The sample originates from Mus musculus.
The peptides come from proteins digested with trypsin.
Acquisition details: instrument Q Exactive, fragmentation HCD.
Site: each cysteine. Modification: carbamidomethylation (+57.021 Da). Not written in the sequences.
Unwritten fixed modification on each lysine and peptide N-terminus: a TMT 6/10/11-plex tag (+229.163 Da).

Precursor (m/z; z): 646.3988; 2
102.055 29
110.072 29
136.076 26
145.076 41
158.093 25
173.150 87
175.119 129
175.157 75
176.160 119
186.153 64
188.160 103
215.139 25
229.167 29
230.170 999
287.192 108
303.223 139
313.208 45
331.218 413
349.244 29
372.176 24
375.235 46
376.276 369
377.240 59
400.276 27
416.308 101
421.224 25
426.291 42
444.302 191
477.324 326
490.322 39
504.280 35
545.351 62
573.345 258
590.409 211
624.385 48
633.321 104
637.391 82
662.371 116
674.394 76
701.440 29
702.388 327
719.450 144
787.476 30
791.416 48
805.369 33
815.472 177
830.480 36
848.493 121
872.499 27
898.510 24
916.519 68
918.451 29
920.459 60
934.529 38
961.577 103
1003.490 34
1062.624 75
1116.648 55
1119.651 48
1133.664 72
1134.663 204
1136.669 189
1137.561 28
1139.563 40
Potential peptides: {"TIEELTK": "99%"}
Modified residues: only the fixed ones | Elemental formula: C52[13C]8H104N10[15N]2O18 | Calculated mass: 1290.7801 Da | Mass error: +2.3 ppm | Explained intensity: 65% | Cleavages seen: 6 of 6 | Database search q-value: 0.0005 | Source protein: Optineurin (Optn, Q8K3K8) | Taxon: Mus musculus | Observed mass: 1290.783 Da | Order not shown by the fragments: none
Labelled peaks: {"imm E": 102.055, "LT internal": 215.139, "whole tag": 230.170, "a1+": 303.223, "b1+": 331.218, "IEE internal": 372.176, "y1+": 376.276, "a2+": 416.308, "b2-H2O+": 426.291, "b2+": 444.302, "y2+": 477.324, "a3+": 545.351, "b3+": 573.345, "y3+": 590.409, "p-H2O++": 637.391, "a4+": 674.394, "y4-H2O+": 701.440, "b4+": 702.388, "y4+": 719.450, "a5+": 787.476, "b5+": 815.472, "y5-H2O+": 830.480, "y5+": 848.493, "b6-H2O+": 898.510, "b6+": 916.519, "y6+": 961.577}